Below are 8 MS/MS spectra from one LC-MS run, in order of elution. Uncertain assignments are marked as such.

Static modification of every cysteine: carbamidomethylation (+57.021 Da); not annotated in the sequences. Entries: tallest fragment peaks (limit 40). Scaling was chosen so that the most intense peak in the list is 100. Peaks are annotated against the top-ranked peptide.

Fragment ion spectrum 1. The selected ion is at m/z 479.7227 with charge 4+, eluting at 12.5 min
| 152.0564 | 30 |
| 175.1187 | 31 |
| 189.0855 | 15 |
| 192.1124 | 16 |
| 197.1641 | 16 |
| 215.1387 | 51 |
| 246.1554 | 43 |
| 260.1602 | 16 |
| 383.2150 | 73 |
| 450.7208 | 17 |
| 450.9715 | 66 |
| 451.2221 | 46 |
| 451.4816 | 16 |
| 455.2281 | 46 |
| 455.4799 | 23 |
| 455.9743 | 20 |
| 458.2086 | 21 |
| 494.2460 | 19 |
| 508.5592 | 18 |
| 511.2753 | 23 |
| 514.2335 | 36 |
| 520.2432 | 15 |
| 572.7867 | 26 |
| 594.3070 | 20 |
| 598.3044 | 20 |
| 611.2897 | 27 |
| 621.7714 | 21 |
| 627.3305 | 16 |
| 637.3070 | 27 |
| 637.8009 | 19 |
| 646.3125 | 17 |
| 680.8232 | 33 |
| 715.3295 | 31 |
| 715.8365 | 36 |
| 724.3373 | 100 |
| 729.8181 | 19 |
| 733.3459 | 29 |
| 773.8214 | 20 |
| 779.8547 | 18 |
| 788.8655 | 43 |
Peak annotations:
175.1187 y1
246.1554 y2
383.2150 y3
192.1124 y3 2+
511.2753 y4
598.3044 y5
621.7714 y10 2+
494.2460 y4-NH3
451.2221 y8-H3PO4 2+
572.7867 y10-H3PO4 2+
637.3070 y11-H3PO4 2+
680.8232 y12-H3PO4 2+
724.3373 y13-H3PO4 2+
788.8655 y14-H3PO4 2+
450.7208 b8-NH3 2+
455.2281 precursor-H3PO4 4+
455.4799 precursor-H3PO4 4+ isotope
Best hit: KLESSESRSS(+79.97)FSQHAR
Confidence: 40%
Could also be: KLESSESRS(+79.97)SFSQHAR - 35%; KLESSES(+79.97)RSSFSQHAR - 15%

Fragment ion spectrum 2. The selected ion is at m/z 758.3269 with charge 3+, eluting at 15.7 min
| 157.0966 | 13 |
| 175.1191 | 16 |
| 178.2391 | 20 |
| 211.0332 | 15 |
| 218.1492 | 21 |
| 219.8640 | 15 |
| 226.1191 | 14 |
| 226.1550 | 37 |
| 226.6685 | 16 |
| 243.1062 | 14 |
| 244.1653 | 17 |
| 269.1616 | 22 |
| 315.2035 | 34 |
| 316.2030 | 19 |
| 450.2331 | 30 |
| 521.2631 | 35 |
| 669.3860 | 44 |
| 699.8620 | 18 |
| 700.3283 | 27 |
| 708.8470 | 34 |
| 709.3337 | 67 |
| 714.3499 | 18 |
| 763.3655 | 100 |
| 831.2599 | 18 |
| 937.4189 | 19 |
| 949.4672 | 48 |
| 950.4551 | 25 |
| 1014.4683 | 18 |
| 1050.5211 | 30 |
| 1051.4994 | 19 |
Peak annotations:
175.1191 y1
450.2331 y4
521.2631 y5
763.3655 y7
949.4672 y9
1050.5211 y10
709.3337 y13 2+
Best hit: KEDS(+79.97)KTSTS(+79.97)VTSVNQASTSR
Confidence: 15%
Could also be: KEDSKTS(+79.97)TS(+79.97)VTSVNQASTSR - 15%; KEDS(+79.97)KTS(+79.97)TSVTSVNQASTSR - 10%; KEDSKTST(+79.97)S(+79.97)VTSVNQASTSR - 5%

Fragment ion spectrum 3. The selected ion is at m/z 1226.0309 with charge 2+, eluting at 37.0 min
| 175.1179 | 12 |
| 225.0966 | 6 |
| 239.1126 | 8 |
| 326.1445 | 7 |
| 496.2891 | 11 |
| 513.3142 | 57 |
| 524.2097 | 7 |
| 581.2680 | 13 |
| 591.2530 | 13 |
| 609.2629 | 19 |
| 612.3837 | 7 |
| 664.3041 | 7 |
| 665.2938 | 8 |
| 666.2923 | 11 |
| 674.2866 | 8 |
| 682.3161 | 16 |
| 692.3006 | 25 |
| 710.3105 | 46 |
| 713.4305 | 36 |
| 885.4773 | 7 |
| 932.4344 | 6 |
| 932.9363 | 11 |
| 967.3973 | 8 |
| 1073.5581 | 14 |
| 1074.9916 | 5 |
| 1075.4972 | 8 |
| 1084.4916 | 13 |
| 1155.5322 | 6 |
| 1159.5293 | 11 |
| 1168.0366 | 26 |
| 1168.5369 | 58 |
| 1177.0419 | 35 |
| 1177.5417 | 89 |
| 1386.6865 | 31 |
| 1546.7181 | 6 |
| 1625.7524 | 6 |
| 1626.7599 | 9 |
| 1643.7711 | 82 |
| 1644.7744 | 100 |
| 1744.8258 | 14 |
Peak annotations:
175.1179 y1
513.3142 y4
612.3837 y5
713.4305 y6
885.4773 y8
1073.5581 y10
1386.6865 y13
1546.7181 y14
1643.7711 y15
1744.8258 y16
496.2891 y4-NH3
1625.7524 y15-H2O
932.4344 y17-H2O 2+
932.9363 y17-NH3 2+
1084.4916 y20-NH3 2+
609.2629 b6-H3PO4
710.3105 b7-H3PO4
967.3973 b9-H3PO4
1177.0419 precursor-H3PO4 2+
225.0966 internal SH
239.1126 internal HT
326.1445 internal SHT
1177.5417 precursor-H3PO4 2+ isotope
1626.7599 y15-H2O isotope
1644.7744 y15 isotope
Best hit: S(+79.97)VSESHTPCPSESTGDTVPLQR
Confidence: 70%
Could also be: SVSES(+79.97)HTPCPSESTGDTVPLQR - 10%; SVS(+79.97)ESHTPCPSESTGDTVPLQR - 5%

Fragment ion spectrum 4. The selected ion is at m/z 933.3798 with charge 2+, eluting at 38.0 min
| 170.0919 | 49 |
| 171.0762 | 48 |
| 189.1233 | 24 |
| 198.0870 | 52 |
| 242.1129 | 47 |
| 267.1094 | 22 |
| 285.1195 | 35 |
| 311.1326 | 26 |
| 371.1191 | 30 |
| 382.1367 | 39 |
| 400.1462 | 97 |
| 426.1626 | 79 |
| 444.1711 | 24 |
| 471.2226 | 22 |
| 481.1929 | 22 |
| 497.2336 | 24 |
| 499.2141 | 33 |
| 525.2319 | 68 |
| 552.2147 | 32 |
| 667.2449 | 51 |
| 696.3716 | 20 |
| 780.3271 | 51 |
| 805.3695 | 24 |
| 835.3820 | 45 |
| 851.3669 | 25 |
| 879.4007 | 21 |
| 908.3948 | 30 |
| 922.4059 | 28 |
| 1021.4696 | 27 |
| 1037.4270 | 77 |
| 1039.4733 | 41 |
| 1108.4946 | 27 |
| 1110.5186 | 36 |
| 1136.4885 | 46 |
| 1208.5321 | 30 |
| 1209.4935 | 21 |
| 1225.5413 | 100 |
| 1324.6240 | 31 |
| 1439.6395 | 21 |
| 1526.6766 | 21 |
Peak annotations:
189.1233 y2
696.3716 y7
1039.4733 y10
1110.5186 y11
1225.5413 y12
1324.6240 y13
1439.6395 y14
1526.6766 y15
1021.4696 y10-H2O
1208.5321 y12-NH3
171.0762 b2-H3PO4
242.1129 b3-H3PO4
444.1711 b5-H3PO4
1209.4935 b12-H3PO4
Best hit: TS(+79.97)ASDVDADNNHLGAEVA
Confidence: 75%
Could also be: T(+79.97)SASDVDADNNHLGAEVA - 20%

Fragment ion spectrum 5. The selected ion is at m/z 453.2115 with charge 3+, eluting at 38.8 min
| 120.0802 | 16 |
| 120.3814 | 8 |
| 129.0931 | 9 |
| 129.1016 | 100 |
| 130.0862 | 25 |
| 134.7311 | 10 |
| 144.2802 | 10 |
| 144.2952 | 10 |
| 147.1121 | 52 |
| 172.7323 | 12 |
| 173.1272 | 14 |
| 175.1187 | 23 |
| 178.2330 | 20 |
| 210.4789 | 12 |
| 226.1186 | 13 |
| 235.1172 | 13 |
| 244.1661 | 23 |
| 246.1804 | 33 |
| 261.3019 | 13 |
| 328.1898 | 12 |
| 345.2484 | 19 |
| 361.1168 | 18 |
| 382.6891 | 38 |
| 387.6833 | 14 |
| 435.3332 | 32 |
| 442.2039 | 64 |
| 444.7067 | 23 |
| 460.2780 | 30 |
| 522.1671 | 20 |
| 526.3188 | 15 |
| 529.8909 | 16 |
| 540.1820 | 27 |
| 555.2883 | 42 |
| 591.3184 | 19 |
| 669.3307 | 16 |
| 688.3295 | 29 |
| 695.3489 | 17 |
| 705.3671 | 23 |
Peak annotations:
147.1121 y1
246.1804 y2
345.2484 y3
173.1272 y3 2+
460.2780 y4
591.3184 y5
705.3671 y6
540.1820 b4
129.1016 y1-H2O
130.0862 y1-NH3
688.3295 y6-NH3
442.2039 b4-H3PO4
522.1671 b4-H2O
555.2883 b5-H3PO4
669.3307 b6-H3PO4
361.1168 internal NMD
Best hit: S(+79.97)RESLNMDVVK
Confidence: 85%
Could also be: SRES(+79.97)LNMDVVK - 15%

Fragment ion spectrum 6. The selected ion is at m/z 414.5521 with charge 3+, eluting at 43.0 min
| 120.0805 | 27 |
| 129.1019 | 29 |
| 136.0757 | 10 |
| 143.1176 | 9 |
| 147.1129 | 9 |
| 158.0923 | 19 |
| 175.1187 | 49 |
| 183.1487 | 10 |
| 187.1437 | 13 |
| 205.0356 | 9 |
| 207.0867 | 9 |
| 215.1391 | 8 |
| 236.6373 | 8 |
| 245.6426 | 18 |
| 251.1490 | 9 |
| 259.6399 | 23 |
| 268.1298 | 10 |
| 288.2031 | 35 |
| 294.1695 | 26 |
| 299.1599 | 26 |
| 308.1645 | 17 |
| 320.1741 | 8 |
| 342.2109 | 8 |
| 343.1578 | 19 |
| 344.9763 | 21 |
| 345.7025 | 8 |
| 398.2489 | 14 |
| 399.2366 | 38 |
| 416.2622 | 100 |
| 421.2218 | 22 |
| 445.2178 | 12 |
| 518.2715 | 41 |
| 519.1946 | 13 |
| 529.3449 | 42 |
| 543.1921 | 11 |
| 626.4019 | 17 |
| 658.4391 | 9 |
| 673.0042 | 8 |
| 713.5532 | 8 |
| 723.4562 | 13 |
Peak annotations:
175.1187 y1
288.2031 y2
416.2622 y3
529.3449 y4
626.4019 y5
723.4562 y6
215.1391 b2
519.1946 b4
158.0923 y1-NH3
398.2489 y3-H2O
399.2366 y3-NH3
421.2218 b4-H3PO4
518.2715 b5-H3PO4
259.6399 b5-H3PO4 2+
308.1645 b6-H3PO4 2+
187.1437 a2
251.1490 internal LH
Best hit: TLHS(+79.97)PPLQLR
Confidence: 85%
Could also be: T(+79.97)LHSPPLQLR - 15%

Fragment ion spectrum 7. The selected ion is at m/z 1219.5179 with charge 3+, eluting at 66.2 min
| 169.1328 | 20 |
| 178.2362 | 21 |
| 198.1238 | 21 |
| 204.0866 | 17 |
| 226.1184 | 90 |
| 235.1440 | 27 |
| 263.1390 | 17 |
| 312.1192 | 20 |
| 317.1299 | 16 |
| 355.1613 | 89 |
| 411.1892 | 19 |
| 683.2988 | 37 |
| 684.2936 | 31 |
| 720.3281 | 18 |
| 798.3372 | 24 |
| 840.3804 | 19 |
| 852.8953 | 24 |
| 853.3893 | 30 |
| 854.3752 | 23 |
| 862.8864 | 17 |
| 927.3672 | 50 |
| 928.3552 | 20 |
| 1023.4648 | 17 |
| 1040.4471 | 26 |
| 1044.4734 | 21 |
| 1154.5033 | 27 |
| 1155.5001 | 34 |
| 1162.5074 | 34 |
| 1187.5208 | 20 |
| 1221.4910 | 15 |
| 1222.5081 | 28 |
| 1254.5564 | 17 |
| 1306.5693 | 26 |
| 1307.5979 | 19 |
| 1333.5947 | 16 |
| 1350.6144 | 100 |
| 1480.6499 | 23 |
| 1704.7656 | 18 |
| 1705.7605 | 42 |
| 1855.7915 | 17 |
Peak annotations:
683.2988 y6
798.3372 y7
927.3672 y8
1040.4471 y9
1154.5033 y10
1350.6144 y12
1704.7656 y15
852.8953 y15 2+
263.1390 b2
1333.5947 y12-NH3
1306.5693 b12-H3PO4
235.1440 a2
317.1299 internal MQG
355.1613 internal PQE
853.3893 y15 2+ isotope
1155.5001 y10 isotope
Best hit: YVSS(+79.97)DGTEKEEVTMQGMPQEPVNIEDGDNYSK
Confidence: 35%
Could also be: YVS(+79.97)SDGTEKEEVTMQGMPQEPVNIEDGDNYSK - 30%; YVSSDGT(+79.97)EKEEVTMQGMPQEPVNIEDGDNYSK - 15%; YVSSDGTEKEEVT(+79.97)MQGMPQEPVNIEDGDNYSK - 5%

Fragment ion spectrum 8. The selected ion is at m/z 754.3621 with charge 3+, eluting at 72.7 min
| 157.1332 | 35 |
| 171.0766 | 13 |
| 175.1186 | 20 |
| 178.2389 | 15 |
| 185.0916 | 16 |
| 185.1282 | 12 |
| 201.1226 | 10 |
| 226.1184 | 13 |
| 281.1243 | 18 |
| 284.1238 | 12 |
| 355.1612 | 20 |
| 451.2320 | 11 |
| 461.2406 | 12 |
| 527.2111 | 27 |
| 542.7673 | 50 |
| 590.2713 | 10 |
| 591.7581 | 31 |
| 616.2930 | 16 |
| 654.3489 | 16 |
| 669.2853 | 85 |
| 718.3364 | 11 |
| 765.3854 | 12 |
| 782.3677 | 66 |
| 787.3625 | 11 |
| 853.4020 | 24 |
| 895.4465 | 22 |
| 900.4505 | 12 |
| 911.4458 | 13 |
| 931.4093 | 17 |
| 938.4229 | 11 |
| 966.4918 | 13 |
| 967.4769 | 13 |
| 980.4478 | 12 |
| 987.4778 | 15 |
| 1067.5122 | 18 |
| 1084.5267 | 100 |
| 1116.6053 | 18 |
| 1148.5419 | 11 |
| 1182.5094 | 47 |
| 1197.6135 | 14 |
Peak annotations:
461.2406 y4
590.2713 y5
718.3364 y6
1182.5094 y10
591.7581 y10 2+
185.1282 b2
782.3677 b9
853.4020 b10
966.4918 b11
787.3625 y7-H3PO4
900.4505 y8-H3PO4
987.4778 y9-H3PO4
1084.5267 y10-H3PO4
542.7673 y10-H3PO4 2+
1197.6135 y11-H3PO4
157.1332 a2
185.0916 internal PS
201.1226 internal SL
284.1238 internal PGE
355.1612 internal PGEA
527.2111 internal PGEAGD
Best hit: AIPGEAGDAAILPSLS(+79.97)QEGQEK
Confidence: 95%
Could also be: none close

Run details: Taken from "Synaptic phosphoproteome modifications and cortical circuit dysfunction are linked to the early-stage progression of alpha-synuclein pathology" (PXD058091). Biological source: Mus musculus. Cortex homogenized in ammonium bicarbonate with inhibitors, acetone precipitated, reduced/alkylated (iodoethanol), barocycler trypsin digestion, C18 desalting, PolyMAC phosphopeptide enrichment; nanoLC C18 160-min gradient, Orbitrap Fusion Lumos DDA HCD. Experimental condition: strain: C57; material: sensorimotor cortex homogenate; treatment: alpha-synuclein preformed fibrils; time: 3 months post-injection; extract: phosphopeptide enrichment (PolyMAC). Cleavage enzyme: trypsin. The instrument in this experiment was Orbitrap Fusion Lumos; ions were fragmented by HCD.